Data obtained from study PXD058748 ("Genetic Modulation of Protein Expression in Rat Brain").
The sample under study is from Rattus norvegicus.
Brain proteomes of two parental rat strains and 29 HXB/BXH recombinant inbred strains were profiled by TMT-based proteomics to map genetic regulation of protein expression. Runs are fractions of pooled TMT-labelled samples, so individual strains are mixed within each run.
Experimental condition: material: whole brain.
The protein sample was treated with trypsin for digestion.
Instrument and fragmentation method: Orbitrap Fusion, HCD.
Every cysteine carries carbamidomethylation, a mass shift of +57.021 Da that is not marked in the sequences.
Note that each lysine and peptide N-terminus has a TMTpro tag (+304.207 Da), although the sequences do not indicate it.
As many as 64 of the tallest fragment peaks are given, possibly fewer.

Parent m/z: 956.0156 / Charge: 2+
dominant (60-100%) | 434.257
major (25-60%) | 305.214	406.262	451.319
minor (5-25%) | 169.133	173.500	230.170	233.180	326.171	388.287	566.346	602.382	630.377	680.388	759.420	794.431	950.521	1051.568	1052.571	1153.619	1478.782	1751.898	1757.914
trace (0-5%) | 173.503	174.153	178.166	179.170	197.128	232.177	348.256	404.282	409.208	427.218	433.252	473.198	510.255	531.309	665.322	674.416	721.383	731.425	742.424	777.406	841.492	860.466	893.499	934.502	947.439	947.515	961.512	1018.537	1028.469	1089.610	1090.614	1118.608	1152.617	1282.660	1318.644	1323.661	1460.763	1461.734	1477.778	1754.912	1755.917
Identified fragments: [(451.319, "y1 +K"), (566.346, "y2 +D"), (680.388, "y3 +N"), (794.431, "y4 +N"), (893.499, "y5 +V"), (950.521, "y6 +G"), (1051.568, "y7 +T"), (1152.617, "y8 +T"), (1477.778, "y11 +PVE"), (434.257, "b1 +E"), (531.309, "b2 +P"), (630.377, "b3 +V"), (759.420, "b4 +E"), (860.466, "b5 +T"), (961.512, "b6 +T"), (1018.537, "b7 +G"), (777.406, "y4-NH3"), (1460.763, "y11-NH3"), (406.262, "a1"), (602.382, "a3"), (731.425, "a4"), (169.133, "int PV-CO"), (197.128, "int PV"), (326.171, "int PVE"), (427.218, "int PVET"), (305.214, "intact tag"), (1052.571, "y7 isotope"), (1153.619, "y8 isotope")]
Possible peptides:
* EPVETTGVNNDK (confidence 99%)
Modified residues: only the fixed ones; Theoretical neutral mass: 1910.0242 Da; Mass error: -4.0 ppm; Intensity explained: 68%; Bonds covered: 11 of 11; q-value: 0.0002; Residues whose order the peaks leave open: none